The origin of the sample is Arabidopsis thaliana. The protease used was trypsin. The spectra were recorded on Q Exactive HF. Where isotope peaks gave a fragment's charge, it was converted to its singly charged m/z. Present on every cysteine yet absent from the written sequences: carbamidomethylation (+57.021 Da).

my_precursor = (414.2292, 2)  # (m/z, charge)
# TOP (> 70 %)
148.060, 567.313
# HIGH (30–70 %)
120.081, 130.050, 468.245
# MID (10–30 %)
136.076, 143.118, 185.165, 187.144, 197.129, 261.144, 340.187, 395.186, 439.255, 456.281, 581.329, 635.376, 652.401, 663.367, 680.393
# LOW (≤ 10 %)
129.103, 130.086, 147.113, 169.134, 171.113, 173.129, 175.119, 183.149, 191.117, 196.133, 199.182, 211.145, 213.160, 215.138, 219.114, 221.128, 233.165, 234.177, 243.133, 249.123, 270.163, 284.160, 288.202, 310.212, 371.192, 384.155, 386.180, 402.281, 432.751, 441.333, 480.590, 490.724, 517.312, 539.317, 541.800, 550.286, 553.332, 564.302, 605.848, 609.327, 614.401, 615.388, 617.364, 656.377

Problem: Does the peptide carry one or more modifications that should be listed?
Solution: Negative.

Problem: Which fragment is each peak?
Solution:
- 148.060: y1
- 261.144: y2
- 197.129: b2
- 310.212: b3
- 439.255: b4
- 567.313: b5
- 680.393: b6
- 130.050: y1-H2O
- 243.133: y2-H2O
- 371.192: y3-H2O
- 550.286: b5-NH3
- 663.367: b6-NH3
- 169.134: a2
- 539.317: a5
- 652.401: a6
- 183.149: int. PL-CO
- 211.145: int. PL
- 340.187: int. PLE
- 468.245: int. PLEQ
- 581.329: int. PLEQL

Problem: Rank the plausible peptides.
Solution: VPLEQLE
Certainty: near certain